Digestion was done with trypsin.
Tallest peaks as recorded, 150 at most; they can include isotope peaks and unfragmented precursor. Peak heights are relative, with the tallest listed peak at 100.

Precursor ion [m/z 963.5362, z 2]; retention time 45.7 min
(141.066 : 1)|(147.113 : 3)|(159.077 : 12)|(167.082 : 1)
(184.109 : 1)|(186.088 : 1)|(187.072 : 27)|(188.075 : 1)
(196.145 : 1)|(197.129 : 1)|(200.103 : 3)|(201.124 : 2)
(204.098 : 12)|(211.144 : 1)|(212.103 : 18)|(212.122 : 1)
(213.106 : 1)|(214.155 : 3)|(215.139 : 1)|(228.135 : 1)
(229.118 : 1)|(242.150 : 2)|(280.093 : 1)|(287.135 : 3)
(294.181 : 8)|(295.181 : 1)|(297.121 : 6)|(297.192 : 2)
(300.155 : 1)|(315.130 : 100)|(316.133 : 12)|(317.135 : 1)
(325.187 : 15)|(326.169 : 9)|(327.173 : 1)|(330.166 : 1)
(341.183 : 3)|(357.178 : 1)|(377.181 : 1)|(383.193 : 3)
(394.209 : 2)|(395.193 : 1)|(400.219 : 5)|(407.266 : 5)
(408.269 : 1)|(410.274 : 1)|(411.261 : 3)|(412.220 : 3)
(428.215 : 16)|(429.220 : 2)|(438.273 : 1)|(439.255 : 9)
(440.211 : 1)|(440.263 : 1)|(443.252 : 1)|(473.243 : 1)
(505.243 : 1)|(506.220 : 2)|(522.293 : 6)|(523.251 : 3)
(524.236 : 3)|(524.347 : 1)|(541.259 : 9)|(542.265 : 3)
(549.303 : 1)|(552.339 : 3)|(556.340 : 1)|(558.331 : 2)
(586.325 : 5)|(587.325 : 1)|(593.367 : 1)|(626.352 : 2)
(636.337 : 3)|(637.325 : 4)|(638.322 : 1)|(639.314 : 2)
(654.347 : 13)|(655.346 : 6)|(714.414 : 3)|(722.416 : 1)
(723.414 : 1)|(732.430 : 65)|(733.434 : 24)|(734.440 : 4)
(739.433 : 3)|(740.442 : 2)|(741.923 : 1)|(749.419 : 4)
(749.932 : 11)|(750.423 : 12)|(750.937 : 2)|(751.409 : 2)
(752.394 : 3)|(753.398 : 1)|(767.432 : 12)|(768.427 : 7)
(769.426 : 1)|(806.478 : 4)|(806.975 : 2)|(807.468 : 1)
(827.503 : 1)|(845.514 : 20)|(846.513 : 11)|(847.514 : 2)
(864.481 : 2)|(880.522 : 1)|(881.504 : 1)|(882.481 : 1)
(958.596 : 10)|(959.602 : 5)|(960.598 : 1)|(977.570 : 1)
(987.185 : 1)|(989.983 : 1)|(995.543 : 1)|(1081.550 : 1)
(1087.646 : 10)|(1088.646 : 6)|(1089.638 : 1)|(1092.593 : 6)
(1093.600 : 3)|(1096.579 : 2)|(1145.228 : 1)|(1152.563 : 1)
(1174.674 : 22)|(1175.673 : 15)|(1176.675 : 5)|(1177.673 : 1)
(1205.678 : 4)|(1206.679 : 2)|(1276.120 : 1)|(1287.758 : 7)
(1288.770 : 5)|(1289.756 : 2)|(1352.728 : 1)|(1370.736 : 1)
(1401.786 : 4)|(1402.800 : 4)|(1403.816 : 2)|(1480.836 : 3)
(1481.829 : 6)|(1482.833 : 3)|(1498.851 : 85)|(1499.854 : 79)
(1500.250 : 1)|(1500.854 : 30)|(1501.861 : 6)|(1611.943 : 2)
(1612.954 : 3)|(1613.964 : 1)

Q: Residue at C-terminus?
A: K, that is, lysine.

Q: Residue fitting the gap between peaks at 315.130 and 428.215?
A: The spacing of 113.085 matches leucine or isoleucine (L/I), whose residue mass is 113.084.

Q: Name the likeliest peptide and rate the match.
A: DAQIPNLSEILPLDIFK
Estimated confidence: high, 99%

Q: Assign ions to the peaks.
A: y1 147.113, a2 159.077, int. PN-CO 184.109, b2 187.072, b2 13C 188.075, int. AQ 200.103, int. LS 201.124, int. IP 211.144, int. PN 212.103, int. PN 13C 213.106, int. QI-CO 214.155, int. NL 228.135, int. LD 229.118, int. QI 242.150, a3 287.135, y2 294.181, y2 13C 295.181, b3-H2O 297.121, b3 315.130, b3 13C 316.133, b3 13C2 317.135, int. IPN 325.187, int. PLD 326.169, int. PLD 13C 327.173, int. LSE 330.166, a4 400.219, y3 407.266, y3 13C 408.269, int. PNLS 412.220, b4 428.215, b4 13C 429.220, int. IPNL 438.273, int. LPLD 439.255, int. LSEI 443.252, y4 522.293, int. PNLSE 541.259, int. PNLSE 13C 542.265, int. PLDIF 586.325, int. PLDIF 13C 587.325, b6 639.314, int. PNLSEI 654.347, int. PNLSEI 13C 655.346, y6-H2O 714.414, y6 732.430, y6 13C 733.434, y6 13C2 734.440, y13 2+ 749.932, b7 752.394, b7 13C 753.398, y14 2+ 806.478, y14 2+ 13C 806.975, y7-H2O 827.503, y7 845.514, y7 13C 846.513, y7 13C2 847.514, y8 958.596, y8 13C 959.602, y8 13C2 960.598, b10 1081.550, y9 1087.646, y9 13C 1088.646, y10 1174.674, y10 13C 1175.673, y10 13C2 1176.675, y10 13C3 1177.673, y11 1287.758, y11 13C 1288.770, y13-H2O 1480.836, y13-NH3 1481.829, y13-NH3 13C 1482.833, y13 1498.851, y13 13C 1499.854, y13 13C2 1500.854, y13 13C3 1501.861, y14 1611.943, y14 13C 1612.954, y14 13C2 1613.964